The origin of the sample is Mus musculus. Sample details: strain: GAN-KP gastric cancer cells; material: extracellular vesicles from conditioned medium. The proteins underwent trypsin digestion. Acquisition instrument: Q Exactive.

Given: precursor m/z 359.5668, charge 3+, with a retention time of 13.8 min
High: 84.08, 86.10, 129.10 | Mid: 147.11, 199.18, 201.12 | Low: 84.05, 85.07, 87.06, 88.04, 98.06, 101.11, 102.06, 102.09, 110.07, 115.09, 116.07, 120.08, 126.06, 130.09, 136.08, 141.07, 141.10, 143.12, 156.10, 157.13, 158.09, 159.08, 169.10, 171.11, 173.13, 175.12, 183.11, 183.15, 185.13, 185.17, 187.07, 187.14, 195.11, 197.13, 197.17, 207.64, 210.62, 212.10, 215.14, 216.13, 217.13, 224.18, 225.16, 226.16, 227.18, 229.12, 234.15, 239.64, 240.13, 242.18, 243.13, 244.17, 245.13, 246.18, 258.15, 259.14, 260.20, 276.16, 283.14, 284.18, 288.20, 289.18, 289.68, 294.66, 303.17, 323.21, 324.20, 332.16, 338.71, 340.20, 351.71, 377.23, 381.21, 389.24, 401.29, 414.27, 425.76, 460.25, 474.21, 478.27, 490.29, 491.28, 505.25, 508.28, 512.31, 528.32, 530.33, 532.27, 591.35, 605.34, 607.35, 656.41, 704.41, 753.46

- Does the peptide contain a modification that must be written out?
  No reportable modification.

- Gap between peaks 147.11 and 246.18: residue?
  With a residue mass of 99.07, valine (V) matches the gap of 99.07.

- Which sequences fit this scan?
  LLPPKNPAVK, probability 0.99

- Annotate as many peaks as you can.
  y1+ = 147.11, y2+ = 246.18, y4+ = 414.27, y4++ = 207.64, y5+ = 528.32, y6+ = 656.41, y7+ = 753.46, y7++ = 377.23, y8++ = 425.76, y8+++ = 284.18, b2+ = 227.18, y1-H2O+ = 129.10, y1-NH3+ = 130.09, b6-H2O++ = 323.21, a2+ = 199.18, internal-NPA = 283.14, internal-PPKNPA = 605.34, Imm-K-NH3 = 84.08, Imm-L/I = 86.10, Imm-N = 87.06, Imm-K = 101.11